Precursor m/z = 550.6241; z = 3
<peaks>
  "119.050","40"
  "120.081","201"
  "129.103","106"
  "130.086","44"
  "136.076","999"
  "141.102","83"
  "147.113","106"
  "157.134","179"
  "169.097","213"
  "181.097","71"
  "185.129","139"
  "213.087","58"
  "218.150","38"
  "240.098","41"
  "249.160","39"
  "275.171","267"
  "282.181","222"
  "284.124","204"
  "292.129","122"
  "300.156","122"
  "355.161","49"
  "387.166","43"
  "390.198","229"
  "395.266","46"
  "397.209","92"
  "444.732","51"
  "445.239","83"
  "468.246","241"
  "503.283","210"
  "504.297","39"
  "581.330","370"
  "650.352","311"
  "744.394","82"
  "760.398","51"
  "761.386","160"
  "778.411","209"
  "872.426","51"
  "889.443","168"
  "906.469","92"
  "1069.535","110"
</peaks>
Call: LADPALYQQFIDGAK
Confidence: secure, 99%
Alternative assignments: none found
Molecular formula: C76H116N18O23
Theoretical neutral mass: 1648.8461 Da
Share of listed intensity explained: 94%
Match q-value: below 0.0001
Species: Photorhabdus laumondii
Precursor neutral mass: 1648.850 Da
Stretches of unproven order: L1-A2
Assigned peaks:
Imm-Y	136.076
b6	581.330
y6	650.352
y3	275.171
b5	468.246
y4	390.198
int(PAL)	282.181
int(PA)	169.097
y5	503.283
y7	778.411
int(ADP)	284.124
Imm-F	120.081
a2	157.134
y8-NH3	889.443
y7-NH3	761.386
b2	185.129
b3	300.156
int(YQ)	292.129
y9	1069.535
y1-H2O	129.103
y1	147.113
y8	906.469
b4	397.209
int(PA-CO)	141.102
int(PALY)	445.239
b7	744.394
int(DP)	213.087
y7-H2O	760.398
y8-H2O++	444.732
int(ADPA)	355.161
y1-NH3	130.086
y2	218.150

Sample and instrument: Species of origin: Photorhabdus laumondii. The digest was prepared with trypsin. Spectra from Q Exactive.